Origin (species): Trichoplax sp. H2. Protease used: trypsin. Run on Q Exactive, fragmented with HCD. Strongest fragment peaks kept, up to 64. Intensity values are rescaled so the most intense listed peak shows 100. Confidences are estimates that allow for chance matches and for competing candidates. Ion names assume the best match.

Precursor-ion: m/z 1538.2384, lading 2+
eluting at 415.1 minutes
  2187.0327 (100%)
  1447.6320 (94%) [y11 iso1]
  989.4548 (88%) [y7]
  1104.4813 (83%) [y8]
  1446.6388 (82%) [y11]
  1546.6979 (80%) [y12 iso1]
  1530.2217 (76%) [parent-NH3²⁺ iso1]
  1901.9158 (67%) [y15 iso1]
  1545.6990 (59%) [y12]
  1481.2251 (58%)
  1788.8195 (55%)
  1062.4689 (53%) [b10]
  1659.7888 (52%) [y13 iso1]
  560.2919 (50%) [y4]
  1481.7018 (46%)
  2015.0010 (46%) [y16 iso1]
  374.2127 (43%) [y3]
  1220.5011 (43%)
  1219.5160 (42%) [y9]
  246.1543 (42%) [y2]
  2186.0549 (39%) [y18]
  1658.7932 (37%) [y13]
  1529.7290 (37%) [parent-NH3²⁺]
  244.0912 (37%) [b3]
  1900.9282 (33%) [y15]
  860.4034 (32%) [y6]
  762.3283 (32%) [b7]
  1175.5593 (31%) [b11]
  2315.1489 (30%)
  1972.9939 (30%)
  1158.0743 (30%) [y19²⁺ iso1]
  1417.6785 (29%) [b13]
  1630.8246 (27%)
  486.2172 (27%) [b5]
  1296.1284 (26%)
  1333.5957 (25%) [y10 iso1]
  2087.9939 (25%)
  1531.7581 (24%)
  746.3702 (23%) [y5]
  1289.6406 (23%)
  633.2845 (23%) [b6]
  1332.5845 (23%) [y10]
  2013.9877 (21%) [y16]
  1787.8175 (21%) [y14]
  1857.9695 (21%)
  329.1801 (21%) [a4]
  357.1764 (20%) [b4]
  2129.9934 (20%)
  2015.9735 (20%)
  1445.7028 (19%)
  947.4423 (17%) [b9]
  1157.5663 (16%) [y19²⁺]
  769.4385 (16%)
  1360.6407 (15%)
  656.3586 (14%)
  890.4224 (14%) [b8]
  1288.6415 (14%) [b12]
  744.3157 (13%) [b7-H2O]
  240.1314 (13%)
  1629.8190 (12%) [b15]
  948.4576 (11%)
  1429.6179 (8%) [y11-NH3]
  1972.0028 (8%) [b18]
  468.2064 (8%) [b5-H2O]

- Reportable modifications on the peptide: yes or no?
  No modifications to list.

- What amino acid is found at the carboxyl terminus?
  Arginine, symbol R.

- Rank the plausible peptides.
  1) DAGLEFEKGDILEIVNLDDENWWQAR - near certain, 99%

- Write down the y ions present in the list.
  y2, y3, y4, y5, y6, y7, y8, y9, y10, y11, y12, y13, y14, y15, y16, y18 and y19.